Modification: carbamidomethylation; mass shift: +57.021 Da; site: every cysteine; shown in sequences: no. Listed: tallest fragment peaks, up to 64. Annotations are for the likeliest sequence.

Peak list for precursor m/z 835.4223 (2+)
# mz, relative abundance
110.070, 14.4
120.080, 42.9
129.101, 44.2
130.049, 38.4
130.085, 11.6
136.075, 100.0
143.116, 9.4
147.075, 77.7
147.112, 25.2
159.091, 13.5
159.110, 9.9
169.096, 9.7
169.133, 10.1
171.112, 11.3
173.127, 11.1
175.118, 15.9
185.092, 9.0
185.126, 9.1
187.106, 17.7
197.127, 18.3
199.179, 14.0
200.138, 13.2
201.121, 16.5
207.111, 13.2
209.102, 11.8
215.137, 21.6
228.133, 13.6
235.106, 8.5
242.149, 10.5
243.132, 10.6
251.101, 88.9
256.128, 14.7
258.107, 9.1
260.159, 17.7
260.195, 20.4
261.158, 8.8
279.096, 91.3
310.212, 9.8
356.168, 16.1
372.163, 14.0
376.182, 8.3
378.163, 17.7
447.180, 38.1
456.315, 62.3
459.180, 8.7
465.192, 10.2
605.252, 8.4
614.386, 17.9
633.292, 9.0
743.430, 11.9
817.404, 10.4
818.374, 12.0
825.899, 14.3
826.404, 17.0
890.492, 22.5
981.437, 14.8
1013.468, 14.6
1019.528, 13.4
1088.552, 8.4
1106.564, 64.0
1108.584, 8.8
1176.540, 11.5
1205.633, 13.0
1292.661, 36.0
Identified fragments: 147.11 is y1 +K, 260.20 is y2 +L, 456.32 is y4 +PV, 614.39 is y6 +GT, 743.43 is y7 +E, 890.49 is y8 +F, 1019.53 is y9 +E, 1106.56 is y10 +S, 1205.63 is y11 +V, 1292.66 is y12 +S, 279.10 is b2 +DY, 378.16 is b3 +V, 465.19 is b4 +S, 129.10 is y1-H2O, 130.09 is y1-NH3, 1088.55 is y10-H2O, 447.18 is b4-H2O, 251.10 is a2, 826.40 is parent-H2O^2, 159.11 is int(VS-CO), 169.10 is int(VS-H2O), 169.13 is int(PV-CO), 187.11 is int(VS), 197.13 is int(PV), 256.13 is int(GTP), 310.21 is int(PVL), 120.08 is immonium F, 136.08 is immonium Y
Best hit: DYVSVSEFEGTPVLK
Chance of being right: 0.99
Alternative assignments: none in contention
Chemical formula: C76H116N16O26 | Share of listed intensity explained: 62% | Backbone bonds with an ion: 11 of 14 | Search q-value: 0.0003 | Neutral mass: 1668.830 Da

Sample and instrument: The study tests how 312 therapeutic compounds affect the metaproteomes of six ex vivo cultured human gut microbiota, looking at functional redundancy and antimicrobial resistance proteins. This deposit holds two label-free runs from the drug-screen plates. Recorded for this sample: organism: human gut metagenome; material: feces (ex vivo cultured gut microbiota). The protease used was trypsin. Fragmentation was carried out by HCD, with Orbitrap Exploris 480 as the instrument.